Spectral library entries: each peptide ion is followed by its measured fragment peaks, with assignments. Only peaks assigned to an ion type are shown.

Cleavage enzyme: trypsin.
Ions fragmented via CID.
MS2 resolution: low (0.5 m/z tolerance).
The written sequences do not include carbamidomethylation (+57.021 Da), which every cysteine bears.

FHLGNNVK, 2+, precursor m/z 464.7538
    147.10 3% "y1+"
    257.22 7% "a2+"
    268.21 14% "b2-NH3+"
    285.23 74% "b2+"
    380.29 9% "b3-H2O+"
    391.38 31% "y7++"
    531.29 46% "y5+"
    532.27 11% "y5+ iso1"
    627.38 3% "y6-NH3+"
    644.42 100% "y6+"
    645.39 27% "y6+ iso1"
    683.35 3% "b6+"
    684.34 1% "b6+ iso1"
    782.45 7% "b7+"
    783.51 3% "b7+ iso1"
Conf.: 0.99

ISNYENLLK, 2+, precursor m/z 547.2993
    173.15 5% "a2+"
    201.12 13% "b2+"
    260.22 8% "y2+"
    315.21 5% "b3+"
    373.28 4% "y3+"
    461.34 4% "b4-NH3+"
    470.34 4% "y4-NH3+"
    616.39 49% "y5+"
    617.42 10% "y5+ iso1"
    704.37 4% "b6-NH3+"
    779.45 43% "y6+"
    780.47 13% "y6+ iso1"
    817.38 5% "b7-NH3+"
    834.39 4% "b7+"
    876.53 6% "y7-NH3+"
    893.45 100% "y7+"
    894.46 27% "y7+ iso1"
    930.52 5% "b8-NH3+"
    947.47 6% "b8+"
    962.50 8% "y8-H2O+"
    963.51 11% "y8-NH3+"
    980.48 62% "y8+"
    981.44 19% "y8+ iso1"
Conf.: 0.99